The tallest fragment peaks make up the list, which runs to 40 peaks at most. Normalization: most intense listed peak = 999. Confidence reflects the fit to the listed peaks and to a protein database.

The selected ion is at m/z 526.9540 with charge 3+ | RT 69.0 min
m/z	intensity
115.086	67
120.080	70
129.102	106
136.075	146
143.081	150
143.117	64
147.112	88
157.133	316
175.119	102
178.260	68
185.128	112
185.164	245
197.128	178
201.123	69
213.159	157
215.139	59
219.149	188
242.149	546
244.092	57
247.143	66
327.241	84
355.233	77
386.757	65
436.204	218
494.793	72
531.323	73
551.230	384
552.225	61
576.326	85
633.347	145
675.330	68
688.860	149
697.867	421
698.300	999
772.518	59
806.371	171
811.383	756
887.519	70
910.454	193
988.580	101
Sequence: ALENYTDIKDIKR (99%)
Formula: C69H115N19O23
Calculated mass: 1577.8413 Da
Precursor error: -0.7 ppm
Matched intensity: 26%
Backbone bonds with an ion: 8 of 12
Measured neutral mass: 1577.840 Da
Order not shown by the fragments: A1-L2, I8-K9, D10-K12
Ion assignments: y11++ (697.87); a2 (157.13); y11-H2O++ (688.86); imm(Y) (136.08); y10++ (633.35); b2 (185.13); y1 (175.12); y8 (988.58); y9++ (576.33); y4 (531.32); y8++ (494.79); y7 (887.52); y6++ (386.76)

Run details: Recorded for this sample: organism: Saccharomyces cerevisiae. The proteins underwent trypsin digestion. Spectra were acquired by HCD fragmentation.